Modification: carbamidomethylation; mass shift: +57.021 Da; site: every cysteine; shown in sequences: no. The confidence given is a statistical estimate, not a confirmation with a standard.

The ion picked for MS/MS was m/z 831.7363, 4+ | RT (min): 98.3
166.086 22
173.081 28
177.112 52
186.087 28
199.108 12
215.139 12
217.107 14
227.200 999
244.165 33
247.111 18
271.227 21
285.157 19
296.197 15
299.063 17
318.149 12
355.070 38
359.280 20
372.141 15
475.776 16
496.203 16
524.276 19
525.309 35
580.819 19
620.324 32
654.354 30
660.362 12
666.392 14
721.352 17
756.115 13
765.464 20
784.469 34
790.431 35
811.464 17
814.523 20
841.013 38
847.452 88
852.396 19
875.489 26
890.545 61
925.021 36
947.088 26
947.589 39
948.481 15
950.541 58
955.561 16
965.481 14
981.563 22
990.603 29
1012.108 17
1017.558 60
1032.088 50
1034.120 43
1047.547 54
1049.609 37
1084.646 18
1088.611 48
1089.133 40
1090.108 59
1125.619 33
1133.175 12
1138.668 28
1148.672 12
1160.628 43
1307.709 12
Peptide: ANVPKAVVGNVVLTLVEICASLKAHALAQLPK
Assignment confidence: very likely, 90%
Modifications: only the fixed ones
Formula: C150H259N41O41S
Theoretical neutral mass: 3322.9163 Da
Precursor mass error: -0.1 ppm
Intensity explained: 13%
Bonds covered: 10 of 31
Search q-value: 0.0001
Protein: HEAT repeat-containing protein 1 homolog (Heatr1, Q9VM75)
Location: 1651-1682
Protein's organism: Drosophila melanogaster
Order taken from the database: A1-N2, P4-N10, E17-L30, P31-K32
Ions assigned: b2 (186.087) | y2 (244.165) | b3 (285.157) | b10(2+) (475.776) | b11(2+) (525.309) | y16(2+) (875.489) | y17(2+) (925.021) | b10 (950.541) | y18(2+) (981.563) | y19(2+) (1032.088) | b11 (1049.609) | b12 (1148.672)

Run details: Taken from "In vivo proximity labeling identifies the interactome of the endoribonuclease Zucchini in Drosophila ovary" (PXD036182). This one is from Drosophila melanogaster. The sample: material: ovary; genotype: transgenic Zucchini-TurboID; treatment: bait: Zucchini-TurboID; extract: streptavidin-enriched biotinylated peptides. Protein digestion was performed with trypsin. For these measurements the instrument was Orbitrap Eclipse and fragmentation was done by HCD.